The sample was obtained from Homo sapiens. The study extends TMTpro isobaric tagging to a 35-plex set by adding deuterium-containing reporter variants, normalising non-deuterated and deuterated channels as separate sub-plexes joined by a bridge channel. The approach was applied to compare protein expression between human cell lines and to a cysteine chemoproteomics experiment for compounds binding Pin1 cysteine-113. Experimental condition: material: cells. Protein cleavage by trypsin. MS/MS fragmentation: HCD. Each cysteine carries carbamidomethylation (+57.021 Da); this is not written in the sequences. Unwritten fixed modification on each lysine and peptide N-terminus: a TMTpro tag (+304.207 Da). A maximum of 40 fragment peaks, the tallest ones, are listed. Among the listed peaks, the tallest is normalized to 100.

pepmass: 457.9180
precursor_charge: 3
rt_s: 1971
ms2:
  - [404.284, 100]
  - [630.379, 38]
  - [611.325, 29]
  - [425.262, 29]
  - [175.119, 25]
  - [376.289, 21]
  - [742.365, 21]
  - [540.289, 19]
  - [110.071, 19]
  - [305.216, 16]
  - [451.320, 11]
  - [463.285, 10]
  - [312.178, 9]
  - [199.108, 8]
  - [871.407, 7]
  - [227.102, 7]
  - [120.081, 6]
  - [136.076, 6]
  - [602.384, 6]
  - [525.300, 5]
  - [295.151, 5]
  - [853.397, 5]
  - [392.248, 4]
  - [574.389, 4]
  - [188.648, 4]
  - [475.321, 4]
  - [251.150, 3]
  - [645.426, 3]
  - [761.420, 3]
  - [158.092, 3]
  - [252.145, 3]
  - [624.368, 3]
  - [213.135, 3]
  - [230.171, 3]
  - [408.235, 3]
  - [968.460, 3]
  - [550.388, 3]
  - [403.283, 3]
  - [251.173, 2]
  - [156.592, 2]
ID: VPEMADLHR
Estimated confidence: high, 99%
PTMs: only the fixed ones | Calculated mass: 1370.7301 Da | Error: +1.5 ppm | Cleavages seen: 8 of 8 | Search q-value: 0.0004 | From protein: Superkiller complex protein 2 (SKIC2, Q15477) | Species: Homo sapiens | Measured neutral mass: 1370.732 Da
Marked peaks: {"b1+": 404.284, "b3+": 630.379, "y5+": 611.325, "y3+": 425.262, "y1+": 175.119, "a1+": 376.289, "y6+": 742.365, "y4+": 540.289, "imm(H)": 110.071, "whole tag": 305.216, "y2+": 312.178, "int PE-CO": 199.108, "y7+": 871.407, "int PE": 227.102, "a3+": 602.384, "y2-NH3+": 295.151, "y7-H2O+": 853.397, "int LH": 251.150, "b4+": 761.420, "y1-NH3+": 158.092, "y3++": 213.135, "y3-NH3+": 408.235, "y8+": 968.460, "y2++": 156.592}